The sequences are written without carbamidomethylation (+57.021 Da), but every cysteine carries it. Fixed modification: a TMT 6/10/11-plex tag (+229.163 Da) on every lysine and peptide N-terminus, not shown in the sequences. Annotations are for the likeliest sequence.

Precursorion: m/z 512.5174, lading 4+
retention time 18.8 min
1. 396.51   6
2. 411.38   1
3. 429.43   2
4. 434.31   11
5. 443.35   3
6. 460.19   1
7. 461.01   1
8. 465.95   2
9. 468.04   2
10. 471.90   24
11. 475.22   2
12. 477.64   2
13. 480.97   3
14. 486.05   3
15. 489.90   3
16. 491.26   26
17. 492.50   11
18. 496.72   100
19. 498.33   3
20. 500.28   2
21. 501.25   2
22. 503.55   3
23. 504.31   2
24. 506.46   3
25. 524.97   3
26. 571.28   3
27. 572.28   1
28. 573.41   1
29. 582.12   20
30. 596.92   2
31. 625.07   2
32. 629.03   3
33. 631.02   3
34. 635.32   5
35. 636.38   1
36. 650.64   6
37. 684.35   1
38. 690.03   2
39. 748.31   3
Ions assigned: 524.97 y6^2 | 582.12 y7^2 +N | 650.64 y8^2 +H | 471.90 y9^3 +L | 506.46 b2 +M(+15.99)E | 635.32 b3 +E | 748.31 b4 +L | 629.03 b8^2 | 491.26 b6-18^2 | 434.31 y8^3 or b5-18^2 | 636.38 b3 M+1
Suggested sequence: M(+15.99)EELHNQEMQKR
Estimated confidence: 98%
Mods: oxidation on M1
Molecular formula: C79[13C]8H145N23[15N]2O27S2
Precursor mass error: +0.6 ppm
Cleavages seen: 6 of 11
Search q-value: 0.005
Protein match: Splicing factor, proline- and glutamine-rich (SFPQ, P23246)
Protein positions: 549-560
Organism: Homo sapiens
Residues whose order the peaks leave open: M1-E2, Q7-E8, M9-R12

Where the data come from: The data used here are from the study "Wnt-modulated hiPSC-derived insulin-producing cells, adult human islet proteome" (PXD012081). Organism(s): Homo sapiens. Sample details: run type: fraction series; material: hiPSC-derived pancreatic endocrine cells and adult pancreatic islets (mixed in TMT pool); extract: basic pH reversed-phase peptide fraction. Proteins were digested with trypsin. Fragmentation by CID; spectra measured on Orbitrap Fusion. Fragments were measured at unit resolution, so match them within 0.5 m/z.